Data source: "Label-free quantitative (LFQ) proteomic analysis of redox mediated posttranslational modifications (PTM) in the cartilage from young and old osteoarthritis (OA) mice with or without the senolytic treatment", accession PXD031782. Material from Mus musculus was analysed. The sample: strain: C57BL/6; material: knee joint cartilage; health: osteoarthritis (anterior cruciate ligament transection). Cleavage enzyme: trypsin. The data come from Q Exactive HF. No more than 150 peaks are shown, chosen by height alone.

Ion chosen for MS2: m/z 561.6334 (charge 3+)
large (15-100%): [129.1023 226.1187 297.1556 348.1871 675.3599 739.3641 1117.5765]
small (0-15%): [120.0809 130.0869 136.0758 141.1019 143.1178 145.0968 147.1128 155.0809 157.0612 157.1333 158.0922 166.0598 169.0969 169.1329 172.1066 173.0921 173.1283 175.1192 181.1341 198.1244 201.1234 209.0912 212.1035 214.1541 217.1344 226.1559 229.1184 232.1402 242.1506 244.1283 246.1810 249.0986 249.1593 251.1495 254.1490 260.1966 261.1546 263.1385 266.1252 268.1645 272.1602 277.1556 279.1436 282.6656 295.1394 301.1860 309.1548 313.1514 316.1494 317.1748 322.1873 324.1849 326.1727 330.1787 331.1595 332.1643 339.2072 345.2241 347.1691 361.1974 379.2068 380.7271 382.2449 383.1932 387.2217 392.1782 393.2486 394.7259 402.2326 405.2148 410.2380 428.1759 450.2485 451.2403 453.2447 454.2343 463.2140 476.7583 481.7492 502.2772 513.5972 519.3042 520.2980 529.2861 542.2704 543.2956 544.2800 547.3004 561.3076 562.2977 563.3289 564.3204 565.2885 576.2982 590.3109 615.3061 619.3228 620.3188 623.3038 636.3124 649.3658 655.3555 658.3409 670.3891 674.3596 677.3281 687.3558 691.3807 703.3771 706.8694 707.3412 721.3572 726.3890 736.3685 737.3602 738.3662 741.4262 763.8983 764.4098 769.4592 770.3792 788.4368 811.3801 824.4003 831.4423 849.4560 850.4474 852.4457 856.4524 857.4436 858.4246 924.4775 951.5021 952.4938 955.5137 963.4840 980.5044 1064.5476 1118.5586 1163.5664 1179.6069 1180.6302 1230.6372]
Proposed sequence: (+57.02)-VPQAIHQLYLDSNK, probability 90%
Chemical formula: C75H119N21O23
Calculated mass: 1681.8788 Da
Mass error: -0.2 ppm
Bond coverage: 12 of 13
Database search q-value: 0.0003
Taxon: Mus musculus
Measured neutral mass: 1681.878 Da
Annotation:
ion	m/z
a1+	129.1023
y1-NH3+	130.0869
immonium Y	136.0758
y1+	147.1128
int(PQ-CO)	198.1244
int(LD-CO)	201.1234
int(QL-CO)	214.1541
int(PQ)	226.1187
a2+	226.1559
int(LD)	229.1184
int(QL)	242.1506
y2-NH3+	244.1283
int(LY-CO)	249.1593
int(IH)	251.1495
b2+	254.1490
y2+	261.1546
int(HQ)	266.1252
int(LY)	277.1556
int(PQA)	297.1556
int(LDS)	316.1494
int(AIH)	322.1873
y3-H2O+	330.1787
y3-NH3+	331.1595
y3-NH3+ 13C	332.1643
y3+	348.1871
int(IHQ)	379.2068
int(YLD)	392.1782
int(QLY)	405.2148
int(PQAI)	410.2380
int(QAIH)	450.2485
b4+	453.2447
y4+	463.2140
y8-H2O++	481.7492
int(HQLY)	542.2704
int(PQAIH)	547.3004
y5+	576.2982
int(PQAIHQ)	675.3599
b6+	703.3771
y12-NH3++	706.8694
y6-H2O+	721.3572
y6+	739.3641
y13++	763.8983
b7+	831.4423
y7+	852.4457
y8-NH3+	963.4840
y8+	980.5044
y9+	1117.5765
y10+	1230.6372